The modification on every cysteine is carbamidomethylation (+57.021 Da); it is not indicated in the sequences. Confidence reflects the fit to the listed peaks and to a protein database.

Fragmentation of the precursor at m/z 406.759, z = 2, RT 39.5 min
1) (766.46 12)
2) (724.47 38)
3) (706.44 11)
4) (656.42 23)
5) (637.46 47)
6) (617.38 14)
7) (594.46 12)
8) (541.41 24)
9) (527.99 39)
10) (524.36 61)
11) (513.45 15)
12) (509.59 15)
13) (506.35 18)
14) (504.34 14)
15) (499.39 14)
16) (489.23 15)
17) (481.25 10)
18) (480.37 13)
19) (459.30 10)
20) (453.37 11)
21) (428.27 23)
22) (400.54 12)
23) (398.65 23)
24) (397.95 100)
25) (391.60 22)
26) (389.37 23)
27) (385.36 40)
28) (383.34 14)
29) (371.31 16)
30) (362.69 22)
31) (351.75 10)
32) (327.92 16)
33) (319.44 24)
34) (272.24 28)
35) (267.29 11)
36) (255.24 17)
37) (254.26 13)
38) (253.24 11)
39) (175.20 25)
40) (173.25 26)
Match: TGLRLPR (90%)
PTMs: none
Molecular formula: C35H65N13O9
Calculated monoisotopic mass: 811.5028 Da
Intensity explained: 46%
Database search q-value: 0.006
Protein: Delta-like protein (LOC110075718, A0ABM5ERS4)
Protein positions: 666-672
Measured neutral mass: 811.503 Da
Assignments: y1 (175.20), y3 (385.36), y5++ (327.92), b4 (428.27), y5-NH3 (637.46), a5 (513.45), y2-H2O or b3-H2O (254.26), y2-NH3 or b3-NH3 (255.24), y2 or b3 (272.24), b5-NH3 or y4-NH3 (524.36), y4 or b5 (541.41), precursor-H2O++ (397.95)

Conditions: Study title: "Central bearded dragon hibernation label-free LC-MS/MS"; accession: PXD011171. The sample originates from Pogona vitticeps. Tissue homogenized in RIPA buffer with protease inhibitors, trypsin digestion, nanoLC C18 60 min gradient, Orbitrap Fusion Lumos positive DDA, HCD with ion-trap MS2, label-free quantification, Mascot search. Digestion of the proteins employed trypsin. Spectrometer: Orbitrap Fusion Lumos. Fragment tolerance: 0.5 m/z.